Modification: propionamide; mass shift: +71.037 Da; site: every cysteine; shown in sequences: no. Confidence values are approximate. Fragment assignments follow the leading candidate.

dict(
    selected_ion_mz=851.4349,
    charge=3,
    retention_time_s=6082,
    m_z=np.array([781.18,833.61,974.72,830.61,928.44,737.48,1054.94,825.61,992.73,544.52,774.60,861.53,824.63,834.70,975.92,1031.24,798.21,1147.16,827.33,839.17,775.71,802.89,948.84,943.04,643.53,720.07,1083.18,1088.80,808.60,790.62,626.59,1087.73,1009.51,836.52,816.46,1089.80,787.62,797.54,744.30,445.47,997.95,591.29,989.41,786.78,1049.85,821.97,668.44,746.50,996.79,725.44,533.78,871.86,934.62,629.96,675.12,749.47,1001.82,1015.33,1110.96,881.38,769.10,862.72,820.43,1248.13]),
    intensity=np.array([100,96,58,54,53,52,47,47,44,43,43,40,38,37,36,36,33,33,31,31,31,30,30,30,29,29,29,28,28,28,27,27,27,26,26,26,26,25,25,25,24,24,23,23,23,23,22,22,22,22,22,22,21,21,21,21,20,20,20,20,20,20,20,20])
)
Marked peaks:
445.47: y4+
544.52: y5+
626.59: y6-NH3+
643.53: y6+
675.12: y12++
774.60: y7+
781.18: y14++
861.53: y8+
862.72: y8+ isotope
974.72: y9+
975.92: y9+ isotope
992.73: b9+
1054.94: b19++
1083.18: b20++
1087.73: y10+
1147.16: b21++
Best hit: ITAQDHQPTPDSCIISMVVGQLK [99%]
Mods: only the fixed ones
Intensity explained: 31%
Bond coverage: 11 of 22
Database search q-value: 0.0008
Protein match: Nuclear transport factor 2 (NUTF2, P61970)
Location: 68-90
Precursor neutral mass: 2551.283 Da
Order taken from the database: I1-T9, P10-D11, S12-C13, L22-K23

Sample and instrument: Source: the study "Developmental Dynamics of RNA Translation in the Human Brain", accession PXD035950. The sample material stems from Homo sapiens. Experimental condition: material: neurons. The proteins had been digested by trypsin. Precursors were fragmented using CID; instrument: LTQ Orbitrap Velos. Fragment m/z values are accurate only to about 0.5.